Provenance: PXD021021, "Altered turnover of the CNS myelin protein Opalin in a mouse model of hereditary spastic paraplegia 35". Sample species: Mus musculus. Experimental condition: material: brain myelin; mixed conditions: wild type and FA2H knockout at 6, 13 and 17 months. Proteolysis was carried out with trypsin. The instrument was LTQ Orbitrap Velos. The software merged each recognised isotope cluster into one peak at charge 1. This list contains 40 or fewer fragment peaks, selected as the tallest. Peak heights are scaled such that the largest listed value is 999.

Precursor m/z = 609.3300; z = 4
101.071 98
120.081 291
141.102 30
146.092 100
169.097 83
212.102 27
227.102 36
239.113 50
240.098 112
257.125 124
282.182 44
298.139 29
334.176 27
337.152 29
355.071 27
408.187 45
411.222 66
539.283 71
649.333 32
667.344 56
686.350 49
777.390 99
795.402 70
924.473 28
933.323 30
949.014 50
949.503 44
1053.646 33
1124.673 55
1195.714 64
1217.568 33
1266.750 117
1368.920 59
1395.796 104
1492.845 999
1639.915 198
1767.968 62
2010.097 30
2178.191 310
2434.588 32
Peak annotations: 1053.646 (y7), 1124.673 (y8 +A), 1195.714 (y9 +A), 1266.750 (y10 +A), 1395.796 (y11 +E), 1492.845 (y12 +P), 1639.915 (y13 +F), 1767.968 (y14 +Q), 949.014 (y15^2+ +E), 2010.097 (y16 +L), 2178.191 (y18 +PA), 257.125 (b2 +QQ), 667.344 (b6), 795.402 (b7 +Q), 239.113 (b2-H2O), 240.098 (b2-NH3), 337.152 (b3-NH3), 408.187 (b4-NH3), 649.333 (b6-H2O), 777.390 (b7-H2O), 101.071 (a1), 141.102 (int. PA-CO), 169.097 (int. PA), 227.102 (int. PE), 282.182 (int. PAL), 298.139 (int. PEA), 411.222 (int. PALE), 539.283 (int. PALEQ), 686.350 (int. PALEQF), 120.081 (imm. F)
Best hit: QQPALEQFPEAAAHSTPVK(tmt)R
ID confidence: 99%
Chemical formula: C105[13C]4H173N30[15N]O32; Mass error: -2.4 ppm; Intensity explained: 89%; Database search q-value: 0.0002; Neutral mass: 2433.291 Da